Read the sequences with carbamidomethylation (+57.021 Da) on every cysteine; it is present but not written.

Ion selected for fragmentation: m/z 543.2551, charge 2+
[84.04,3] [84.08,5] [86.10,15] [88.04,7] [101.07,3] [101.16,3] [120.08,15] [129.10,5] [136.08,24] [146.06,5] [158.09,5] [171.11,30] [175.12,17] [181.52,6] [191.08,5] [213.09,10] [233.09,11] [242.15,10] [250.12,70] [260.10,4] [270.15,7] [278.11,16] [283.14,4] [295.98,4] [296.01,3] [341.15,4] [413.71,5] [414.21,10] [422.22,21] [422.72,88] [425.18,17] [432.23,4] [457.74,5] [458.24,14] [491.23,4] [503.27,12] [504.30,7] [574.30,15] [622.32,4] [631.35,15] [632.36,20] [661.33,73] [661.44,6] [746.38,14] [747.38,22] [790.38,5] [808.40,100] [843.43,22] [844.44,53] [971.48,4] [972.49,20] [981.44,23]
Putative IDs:
1) NYFSAAQER	near certain
PTMs: none
Calculated mass: 1084.4938 Da
Mass error: +1.7 ppm
Bond coverage: 4 of 8
Protein: Uncharacterized protein (TGME49_289000, S8GHG2)
Protein's organism: Toxoplasma gondii
Precursor neutral mass: 1084.496 Da
Residues the ladder does not order: N1-Y2, A5-E8
Peak identities: y1 +R 175.12, y5 574.30, y6 +S 661.33, y7 +F 808.40, b2 +NY 278.11, b3 +F 425.18, y1-NH3 158.09, y3-H2O 414.21, y7-H2O 790.38, b2-H2O 260.10, a2 250.12, E-H2O immonium 84.04, Q immonium 101.07, F immonium 120.08, Y immonium 136.08
Further peaks fit a co-eluting peptide: LGAPDQGGLTR (2+), giving b2 171.11, b3 242.15, y6 631.35, y7 746.38, y8 843.43

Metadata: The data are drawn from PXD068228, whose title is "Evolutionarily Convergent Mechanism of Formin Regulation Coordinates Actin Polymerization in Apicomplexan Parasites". The sample analysed here came from Toxoplasma gondii ME49. The sample: strain: ME49; extract: in-gel tryptic digest. Protein digestion was performed with trypsin. Spectra were acquired on Orbitrap Eclipse.